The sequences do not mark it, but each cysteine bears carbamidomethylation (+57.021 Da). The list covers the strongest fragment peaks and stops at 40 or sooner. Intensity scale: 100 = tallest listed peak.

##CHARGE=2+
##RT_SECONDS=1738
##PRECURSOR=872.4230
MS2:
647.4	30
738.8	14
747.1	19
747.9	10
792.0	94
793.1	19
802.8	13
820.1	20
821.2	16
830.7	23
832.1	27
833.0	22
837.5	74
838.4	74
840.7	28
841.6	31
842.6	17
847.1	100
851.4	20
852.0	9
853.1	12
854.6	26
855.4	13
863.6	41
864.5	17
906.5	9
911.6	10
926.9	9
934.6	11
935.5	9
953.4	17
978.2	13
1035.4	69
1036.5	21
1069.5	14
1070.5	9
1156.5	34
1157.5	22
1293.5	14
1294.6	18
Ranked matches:
1. SYTVHSYDEFGIVAR [90%]
PTMs: none
Chemical formula: C79H114N20O25
Precursor error: +2.9 ppm
Share of listed intensity explained: 25%
Order taken from the database: S1-V4, E9-R15
Explained peaks: 838.4 b7+ | 863.6 precursor-H2O++ | 1156.5 y10+ | 647.4 y11++ or a6+ | 1157.5 y10+ 13C | 953.4 b8+ | 1069.5 y9+ | 1293.5 y11+ | 1070.5 y9+ 13C | 906.5 y8+

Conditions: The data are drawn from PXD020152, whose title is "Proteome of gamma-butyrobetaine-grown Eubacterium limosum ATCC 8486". Sample from Eubacterium limosum. Sample conditions: strain: ATCC 8486; genome: CP019962.1; material: cells; treatment: gamma-butyrobetaine as growth substrate; dose: 50 mM; medium: defined anaerobic low salt medium. Digested with trypsin. Measured on Orbitrap Fusion. Fragment m/z values are accurate only to about 0.5.